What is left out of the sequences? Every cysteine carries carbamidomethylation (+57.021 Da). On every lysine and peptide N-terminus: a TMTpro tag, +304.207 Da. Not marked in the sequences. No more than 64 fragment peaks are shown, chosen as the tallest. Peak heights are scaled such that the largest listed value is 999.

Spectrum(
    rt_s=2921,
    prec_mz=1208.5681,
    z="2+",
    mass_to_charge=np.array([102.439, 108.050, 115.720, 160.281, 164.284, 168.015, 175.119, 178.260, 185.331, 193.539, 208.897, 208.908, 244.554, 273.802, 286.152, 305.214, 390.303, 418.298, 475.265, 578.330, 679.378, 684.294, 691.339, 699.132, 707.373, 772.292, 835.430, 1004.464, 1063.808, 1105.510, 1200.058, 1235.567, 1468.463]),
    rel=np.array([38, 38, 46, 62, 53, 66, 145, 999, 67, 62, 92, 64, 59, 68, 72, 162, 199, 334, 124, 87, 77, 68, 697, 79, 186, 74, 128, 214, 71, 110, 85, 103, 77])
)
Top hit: ICEQFEAETPTDSEATQR (confidence 0.99)
Mods: only the fixed ones | Formula: C94[13C]7H159N25[15N]2O39S | Precursor error: +1.3 ppm | Bond coverage: 9 of 17 | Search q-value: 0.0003 | Protein match: Peroxisomal biogenesis factor 19 (Pex19, Q8VCI5) | Location: 228-245 | Taxon: Mus musculus | Observed mass: 2415.122 Da | Stretches of unproven order: F5-E8, P10-D12, S13-E14, A15-Q17
Fragment annotation: {"y1": 175.12, "y4": 475.27, "y6": 691.34, "y9": 1004.46, "y10": 1105.51, "b1": 418.30, "b2": 578.33, "b3": 707.37, "b4": 835.43, "y2-NH3": 286.15, "a1": 390.30, "a3": 679.38, "parent-NH3^2+": 1200.06, "cleaved tag": 305.21}

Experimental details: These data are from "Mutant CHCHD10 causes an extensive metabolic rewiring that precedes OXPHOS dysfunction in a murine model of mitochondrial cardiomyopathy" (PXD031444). Taxon: Mus musculus. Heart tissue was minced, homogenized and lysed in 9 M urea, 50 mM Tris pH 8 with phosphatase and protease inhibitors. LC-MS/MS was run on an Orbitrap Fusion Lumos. Recorded for this sample: material: heart. The sample was digested using trypsin. Fragment spectra were generated by HCD and measured on Orbitrap Fusion Lumos.